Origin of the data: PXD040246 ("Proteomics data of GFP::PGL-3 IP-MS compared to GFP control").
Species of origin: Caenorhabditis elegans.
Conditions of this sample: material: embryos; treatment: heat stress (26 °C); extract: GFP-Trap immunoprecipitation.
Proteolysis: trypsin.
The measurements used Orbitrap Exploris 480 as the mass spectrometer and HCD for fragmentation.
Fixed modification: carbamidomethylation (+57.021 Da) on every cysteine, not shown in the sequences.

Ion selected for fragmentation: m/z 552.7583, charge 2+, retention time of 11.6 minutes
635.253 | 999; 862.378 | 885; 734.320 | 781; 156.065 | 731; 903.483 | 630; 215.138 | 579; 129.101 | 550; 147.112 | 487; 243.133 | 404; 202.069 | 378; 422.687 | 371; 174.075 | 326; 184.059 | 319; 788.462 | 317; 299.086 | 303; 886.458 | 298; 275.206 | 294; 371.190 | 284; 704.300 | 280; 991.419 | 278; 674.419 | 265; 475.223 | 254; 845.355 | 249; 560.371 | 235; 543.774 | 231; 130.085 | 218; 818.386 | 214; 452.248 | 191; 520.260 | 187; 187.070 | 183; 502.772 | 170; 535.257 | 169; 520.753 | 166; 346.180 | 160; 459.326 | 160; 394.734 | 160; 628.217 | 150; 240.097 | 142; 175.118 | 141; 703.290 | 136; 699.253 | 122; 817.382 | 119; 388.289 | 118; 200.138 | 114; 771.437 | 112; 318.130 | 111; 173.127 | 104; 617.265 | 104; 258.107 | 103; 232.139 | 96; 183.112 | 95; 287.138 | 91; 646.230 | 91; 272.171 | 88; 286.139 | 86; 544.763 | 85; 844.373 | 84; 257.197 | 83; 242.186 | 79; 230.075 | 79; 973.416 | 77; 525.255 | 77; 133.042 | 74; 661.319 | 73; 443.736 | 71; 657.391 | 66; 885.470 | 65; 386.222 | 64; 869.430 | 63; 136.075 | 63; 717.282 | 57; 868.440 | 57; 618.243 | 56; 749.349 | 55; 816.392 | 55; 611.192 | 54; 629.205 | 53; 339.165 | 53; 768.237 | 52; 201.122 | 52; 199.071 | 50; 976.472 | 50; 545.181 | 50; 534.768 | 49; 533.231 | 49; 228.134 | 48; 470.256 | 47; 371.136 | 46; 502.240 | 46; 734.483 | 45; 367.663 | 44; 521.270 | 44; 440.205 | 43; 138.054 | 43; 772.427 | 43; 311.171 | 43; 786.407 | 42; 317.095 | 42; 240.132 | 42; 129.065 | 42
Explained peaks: 175.118 [y1], 232.139 [y2], 346.180 [y3], 475.223 [y4], 635.253 [y5], 318.130 [y5++], 734.320 [y6], 367.663 [y6++], 862.378 [y7], 991.419 [y8], 243.133 [b2], 371.190 [b3], 470.256 [b4], 844.373 [y7-H2O], 845.355 [y7-NH3], 422.687 [y7-H2O++], 973.416 [y8-H2O], 452.248 [b4-H2O], 215.138 [a2], 133.042 [imm(C(cam))]
What it could be:
- IEQVCENGR | 0.99
Modified residues: only the fixed ones; Molecular formula: C43H73N15O17S; Precursor error: -0.8 ppm; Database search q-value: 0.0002; Source protein: FHA domain-containing protein (edc-4, A0A8S4QCB9); Order taken from the database: none